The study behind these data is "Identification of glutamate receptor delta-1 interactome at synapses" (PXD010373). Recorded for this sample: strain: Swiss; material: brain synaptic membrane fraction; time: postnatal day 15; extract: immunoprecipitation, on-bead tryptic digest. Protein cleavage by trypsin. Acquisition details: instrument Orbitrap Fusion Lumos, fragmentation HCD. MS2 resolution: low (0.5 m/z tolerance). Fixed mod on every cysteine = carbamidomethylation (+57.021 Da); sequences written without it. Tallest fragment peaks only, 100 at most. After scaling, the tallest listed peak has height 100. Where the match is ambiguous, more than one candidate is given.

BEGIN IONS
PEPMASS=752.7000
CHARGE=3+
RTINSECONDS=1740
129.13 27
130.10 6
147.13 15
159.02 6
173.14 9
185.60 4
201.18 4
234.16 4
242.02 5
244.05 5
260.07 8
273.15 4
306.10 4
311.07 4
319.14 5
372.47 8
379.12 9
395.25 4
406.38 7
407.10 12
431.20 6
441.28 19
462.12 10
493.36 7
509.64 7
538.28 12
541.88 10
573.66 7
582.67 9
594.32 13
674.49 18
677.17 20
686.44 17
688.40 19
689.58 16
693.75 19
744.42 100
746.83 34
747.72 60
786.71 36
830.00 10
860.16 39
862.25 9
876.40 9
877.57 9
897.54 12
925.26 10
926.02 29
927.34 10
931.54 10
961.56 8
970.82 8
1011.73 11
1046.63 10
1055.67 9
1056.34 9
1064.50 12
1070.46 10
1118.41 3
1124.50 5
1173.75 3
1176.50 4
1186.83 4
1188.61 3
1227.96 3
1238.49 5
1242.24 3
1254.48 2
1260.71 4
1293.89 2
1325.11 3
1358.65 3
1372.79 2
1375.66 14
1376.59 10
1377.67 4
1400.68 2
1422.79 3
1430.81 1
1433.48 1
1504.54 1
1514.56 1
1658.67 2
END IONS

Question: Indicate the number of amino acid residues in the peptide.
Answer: Residue count: 22.

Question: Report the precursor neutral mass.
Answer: Take the m/z, subtract 1.00728, multiply what remains by 3, and you get 2255.078 Da.

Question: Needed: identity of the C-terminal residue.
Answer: Lysine (K).

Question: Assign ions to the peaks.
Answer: 147.13 [y1] | 319.14 [y3] | 406.38 [y4] | 744.42 [y8] | 441.28 [y9++] | 594.32 [y12++] | 693.75 [y14++] | 786.71 [y16++] | 860.16 [y17++] | 573.66 [y17+++] | 1056.34 [y20++] | 260.07 [b3] | 407.10 [b4] | 538.28 [b5] | 1070.46 [b10] | 1238.49 [b12] | 1375.66 [b13] | 688.40 [b13++] | 876.40 [b17++] | 1055.67 [b21++] | 129.13 [y1-H2O] | 201.18 [y2-NH3] | 242.02 [b3-H2O] | 1358.65 [b13-NH3] | 1046.63 [b21-H2O++] | 379.12 [a4] | 746.83 [precursor-H2O+++] | 1376.59 [b13 isotope]

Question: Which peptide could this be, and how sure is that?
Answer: GSDFMFGEKAPAHHPAAVSTAK (99%)

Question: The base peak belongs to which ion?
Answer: The peak at m/z 744.42 is y8: the last 8 residues (PAAVSTAK), charge 1+.

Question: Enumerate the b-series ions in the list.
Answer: b3, b4, b5, b10, b12, b13, b17 and b21.

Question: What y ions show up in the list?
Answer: y1, y3, y4, y8, y9, y12, y14, y16, y17 and y20.

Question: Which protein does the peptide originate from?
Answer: RRP12-like protein (Rrp12, Q6P5B0), residues 266 to 287.